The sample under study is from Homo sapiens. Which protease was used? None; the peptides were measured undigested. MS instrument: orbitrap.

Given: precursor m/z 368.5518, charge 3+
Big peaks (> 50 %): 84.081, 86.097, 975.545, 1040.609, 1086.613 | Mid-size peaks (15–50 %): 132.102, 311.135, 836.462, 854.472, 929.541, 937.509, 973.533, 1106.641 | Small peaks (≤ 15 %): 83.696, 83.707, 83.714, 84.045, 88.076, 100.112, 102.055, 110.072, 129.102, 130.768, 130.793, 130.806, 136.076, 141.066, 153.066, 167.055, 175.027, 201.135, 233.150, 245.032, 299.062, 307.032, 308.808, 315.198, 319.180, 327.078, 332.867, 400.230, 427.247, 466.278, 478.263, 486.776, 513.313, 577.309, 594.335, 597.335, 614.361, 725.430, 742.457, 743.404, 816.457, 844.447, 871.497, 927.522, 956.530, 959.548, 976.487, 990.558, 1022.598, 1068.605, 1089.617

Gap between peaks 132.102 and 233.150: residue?
gap=101.048; residue=threonine (T); residue mass=101.048

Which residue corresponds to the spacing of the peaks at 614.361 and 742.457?
Spacing 128.096 -> lysine (K), residue mass 128.095.

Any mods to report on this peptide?
No, none to report.

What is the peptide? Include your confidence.
KVRTEKETI
Match probability: 0.99

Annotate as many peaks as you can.
y1 at 132.102; y2 at 233.150; y8 at 975.545; b5 at 614.361; b6 at 742.457; b7 at 871.497; b8++ at 486.776; b5-NH3 at 597.335; b6-NH3 at 725.430; b7-NH3 at 854.472; b7-H2O++ at 427.247; b8-NH3++ at 478.263; immonium E-H2O at 84.045; immonium K-NH3 at 84.081; immonium L/I at 86.097; immonium E at 102.055

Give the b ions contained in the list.
b5, b6, b7 and b8.

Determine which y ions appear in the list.
y1, y2 and y8.

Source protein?
Nucleoprotein TPR (TPR, P12270), residues 1405 to 1413.